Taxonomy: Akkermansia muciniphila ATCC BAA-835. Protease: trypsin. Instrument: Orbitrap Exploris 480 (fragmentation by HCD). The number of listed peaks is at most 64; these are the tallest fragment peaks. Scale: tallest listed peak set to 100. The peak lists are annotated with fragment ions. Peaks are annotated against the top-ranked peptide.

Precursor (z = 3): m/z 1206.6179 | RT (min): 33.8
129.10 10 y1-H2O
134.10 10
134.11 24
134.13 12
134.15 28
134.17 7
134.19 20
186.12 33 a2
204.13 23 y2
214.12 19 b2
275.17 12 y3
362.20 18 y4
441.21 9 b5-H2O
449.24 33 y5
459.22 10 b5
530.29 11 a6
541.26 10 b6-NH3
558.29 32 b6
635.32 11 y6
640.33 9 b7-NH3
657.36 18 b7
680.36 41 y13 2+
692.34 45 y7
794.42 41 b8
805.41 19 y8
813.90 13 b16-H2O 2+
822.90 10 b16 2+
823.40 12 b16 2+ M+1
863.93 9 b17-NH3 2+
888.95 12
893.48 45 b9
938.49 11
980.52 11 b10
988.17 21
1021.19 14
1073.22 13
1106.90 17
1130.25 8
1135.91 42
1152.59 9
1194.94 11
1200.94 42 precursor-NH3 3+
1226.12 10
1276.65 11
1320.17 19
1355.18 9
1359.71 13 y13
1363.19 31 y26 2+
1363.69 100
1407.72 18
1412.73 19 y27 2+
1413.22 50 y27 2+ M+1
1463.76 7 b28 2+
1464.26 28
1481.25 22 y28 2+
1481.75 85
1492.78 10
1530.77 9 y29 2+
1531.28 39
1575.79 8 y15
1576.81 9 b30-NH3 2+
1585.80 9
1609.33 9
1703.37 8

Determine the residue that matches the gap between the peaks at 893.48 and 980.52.
Gap: 87.04 | Match: serine (S) | Residue mass: 87.03

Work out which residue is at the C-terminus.
Residue: lysine (K).

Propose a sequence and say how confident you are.
NVSTGVVHVSSTFNNTVVTVTDQRGNVIGWSSAGK
Match probability: 0.99
Alternative assignments: none found

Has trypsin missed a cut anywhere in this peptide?
The number of missed sites is 1: after R24.

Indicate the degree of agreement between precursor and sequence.
The expected m/z is 1206.6151, making the error +2.3 ppm.

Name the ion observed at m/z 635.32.
m/z 635.32 = y6; the last 6 residues (WSSAGK), charge 1+.